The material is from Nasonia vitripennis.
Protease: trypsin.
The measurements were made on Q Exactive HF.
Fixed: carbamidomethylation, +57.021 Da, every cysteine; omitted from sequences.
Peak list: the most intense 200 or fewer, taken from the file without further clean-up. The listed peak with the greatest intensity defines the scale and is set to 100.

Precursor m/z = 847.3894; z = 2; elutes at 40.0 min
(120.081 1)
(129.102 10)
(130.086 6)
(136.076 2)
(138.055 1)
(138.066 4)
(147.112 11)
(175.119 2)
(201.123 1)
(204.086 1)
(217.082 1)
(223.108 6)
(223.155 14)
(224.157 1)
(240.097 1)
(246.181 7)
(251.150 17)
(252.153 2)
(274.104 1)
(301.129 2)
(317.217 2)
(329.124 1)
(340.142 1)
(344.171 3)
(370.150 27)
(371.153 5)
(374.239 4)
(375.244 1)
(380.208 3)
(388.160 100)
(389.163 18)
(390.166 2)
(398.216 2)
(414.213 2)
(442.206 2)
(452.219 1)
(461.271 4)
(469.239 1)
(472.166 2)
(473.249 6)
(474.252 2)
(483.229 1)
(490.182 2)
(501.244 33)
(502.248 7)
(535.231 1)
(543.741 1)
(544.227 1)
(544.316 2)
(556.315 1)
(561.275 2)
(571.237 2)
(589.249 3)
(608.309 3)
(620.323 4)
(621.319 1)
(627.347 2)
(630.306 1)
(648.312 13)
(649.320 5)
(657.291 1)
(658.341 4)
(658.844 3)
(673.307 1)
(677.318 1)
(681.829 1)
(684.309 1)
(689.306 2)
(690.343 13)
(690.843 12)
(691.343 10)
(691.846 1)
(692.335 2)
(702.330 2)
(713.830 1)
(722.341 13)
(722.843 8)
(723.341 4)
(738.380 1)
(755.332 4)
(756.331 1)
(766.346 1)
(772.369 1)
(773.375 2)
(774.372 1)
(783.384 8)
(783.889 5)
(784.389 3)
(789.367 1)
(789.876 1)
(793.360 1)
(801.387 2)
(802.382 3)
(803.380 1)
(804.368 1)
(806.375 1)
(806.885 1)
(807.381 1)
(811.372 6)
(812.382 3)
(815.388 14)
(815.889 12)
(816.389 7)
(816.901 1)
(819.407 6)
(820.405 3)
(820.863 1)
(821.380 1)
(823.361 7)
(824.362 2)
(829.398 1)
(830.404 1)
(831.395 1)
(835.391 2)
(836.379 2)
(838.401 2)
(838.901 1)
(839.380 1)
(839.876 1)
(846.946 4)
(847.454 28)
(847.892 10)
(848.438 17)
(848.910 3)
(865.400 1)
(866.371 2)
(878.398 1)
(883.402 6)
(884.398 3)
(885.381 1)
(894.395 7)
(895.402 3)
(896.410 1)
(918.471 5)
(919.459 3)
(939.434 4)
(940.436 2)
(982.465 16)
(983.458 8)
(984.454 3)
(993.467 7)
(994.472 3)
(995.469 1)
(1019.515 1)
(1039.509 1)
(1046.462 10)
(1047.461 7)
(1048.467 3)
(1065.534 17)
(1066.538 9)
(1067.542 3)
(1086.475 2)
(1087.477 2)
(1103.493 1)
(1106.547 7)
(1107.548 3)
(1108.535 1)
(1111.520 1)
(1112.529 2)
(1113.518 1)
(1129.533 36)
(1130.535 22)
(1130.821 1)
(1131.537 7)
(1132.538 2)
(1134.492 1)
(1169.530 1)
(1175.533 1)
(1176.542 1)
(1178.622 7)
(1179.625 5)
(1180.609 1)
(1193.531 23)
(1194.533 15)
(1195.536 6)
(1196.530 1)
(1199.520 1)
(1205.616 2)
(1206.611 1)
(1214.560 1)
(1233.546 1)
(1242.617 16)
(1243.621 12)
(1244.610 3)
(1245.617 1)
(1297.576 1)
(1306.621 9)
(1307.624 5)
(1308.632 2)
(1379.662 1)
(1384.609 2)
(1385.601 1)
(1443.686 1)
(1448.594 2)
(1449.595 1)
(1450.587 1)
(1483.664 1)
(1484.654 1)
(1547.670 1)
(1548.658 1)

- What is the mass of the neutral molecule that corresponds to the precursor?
  Result 1692.764 Da; calc: (m/z − 1.00728) × 2.

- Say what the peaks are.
  imm F (120.081), y1-H2O (129.102), y1-NH3 (130.086), imm Y (136.076), y1 (147.112), a2 (223.108), int. HI-CO (223.155), int. HI-CO M+1 (224.157), y2 (246.181), int. HI (251.150), int. HI M+1 (252.153), int. YH (301.129), y3 (317.217), b3-H2O (370.150), b3-H2O M+1 (371.153), y4 (374.239), y4 M+1 (375.244), b3 (388.160), b3 M+1 (389.163), b3 M+2 (390.166), int. HIF (398.216), int. YHI (414.213), y8^2 (442.206), y5 (461.271), a4 (473.249), a4 M+1 (474.252), b4-H2O (483.229), b4 (501.244), b4 M+1 (502.248), b8^2 (543.741), y6 (608.309), b5-H2O (630.306), b5 (648.312), b5 M+1 (649.320), y12-CH4SO^2 (690.343), y12-CH4SO^2 M+1 (690.843), y7-CH4SO (691.343), y12-NH3^2 (713.830), y12^2 (722.341), y12^2 M+1 (722.843), y12^2 M+2 (723.341), a6 (783.384), a6 M+1 (784.389), b6-H2O (793.360), b6 (811.372), b6 M+1 (812.382), precursor-CH4SO^2 (815.388), precursor-CH4SO^2 M+1 (815.889), precursor-CH4SO^2 M+2 (816.389), y8-CH4SO (819.407), y8-CH4SO M+1 (820.405), y8-NH3 (866.371), y8 (883.402), y8 M+1 (884.398), b7 (939.434), b7 M+1 (940.436), y9-CH4SO (982.465), y9 (1046.462), y9 M+1 (1047.461), y9 M+2 (1048.467), b8 (1086.475), b8 M+1 (1087.477), y10-CH4SO (1129.533), y10-CH4SO M+1 (1130.535), y10-CH4SO M+2 (1131.537), y10-CH4SO M+3 (1132.538), y10 (1193.531), y10 M+1 (1194.533), y10 M+2 (1195.536), y10 M+3 (1196.530), y11-CH4SO (1242.617), y11-CH4SO M+1 (1243.621), y11 (1306.621), y11 M+1 (1307.624), y11 M+2 (1308.632), b12 (1448.594), b12 M+1 (1449.595), b12 M+2 (1450.587), b13-CH4SO (1483.664), b13 (1547.670)

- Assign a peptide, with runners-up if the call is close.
  SYHIFYQM(ox)M(ox)SGAVK
Estimated confidence: 0.99

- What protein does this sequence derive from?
  Myosin heavy chain, muscle (A0A7M7PYU5), residues 282 to 295 (not unique: other genes encoding it, 28).

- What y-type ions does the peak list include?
  y1, y2, y3, y4, y5, y6, y8, y9, y10, y11 and y12.

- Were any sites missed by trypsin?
  No.